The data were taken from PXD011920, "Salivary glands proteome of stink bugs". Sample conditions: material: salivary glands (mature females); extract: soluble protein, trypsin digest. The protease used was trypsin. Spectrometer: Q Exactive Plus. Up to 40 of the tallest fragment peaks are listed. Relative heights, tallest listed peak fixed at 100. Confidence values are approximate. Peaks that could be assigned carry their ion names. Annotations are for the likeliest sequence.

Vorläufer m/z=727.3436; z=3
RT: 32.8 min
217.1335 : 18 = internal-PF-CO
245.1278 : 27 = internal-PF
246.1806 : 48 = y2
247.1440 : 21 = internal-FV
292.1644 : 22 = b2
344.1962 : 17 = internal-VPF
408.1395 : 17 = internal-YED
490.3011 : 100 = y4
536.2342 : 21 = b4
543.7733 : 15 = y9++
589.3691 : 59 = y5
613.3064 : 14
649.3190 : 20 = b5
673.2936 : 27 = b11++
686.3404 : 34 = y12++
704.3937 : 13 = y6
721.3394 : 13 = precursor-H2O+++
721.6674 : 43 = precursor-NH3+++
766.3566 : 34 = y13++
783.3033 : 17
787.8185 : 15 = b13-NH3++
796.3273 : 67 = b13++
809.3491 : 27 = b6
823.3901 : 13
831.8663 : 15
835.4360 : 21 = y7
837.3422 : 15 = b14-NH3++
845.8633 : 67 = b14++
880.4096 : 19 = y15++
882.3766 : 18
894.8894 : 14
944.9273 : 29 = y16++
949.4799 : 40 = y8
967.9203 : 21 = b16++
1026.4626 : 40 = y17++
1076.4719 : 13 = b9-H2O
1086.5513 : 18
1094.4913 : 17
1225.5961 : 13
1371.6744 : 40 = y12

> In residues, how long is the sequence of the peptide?
18 residues.

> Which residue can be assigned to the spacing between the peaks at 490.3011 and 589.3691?
Delta = 99.0680; match: valine (V) (residue mass 99.0684).

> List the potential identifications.
* KYEDIC(+57.02)PSTHNMDVPFVK (almost certain)

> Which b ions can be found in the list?
b2, b4, b5, b6, b11, b13, b14 and b16.

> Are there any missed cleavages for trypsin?
1, namely after K1.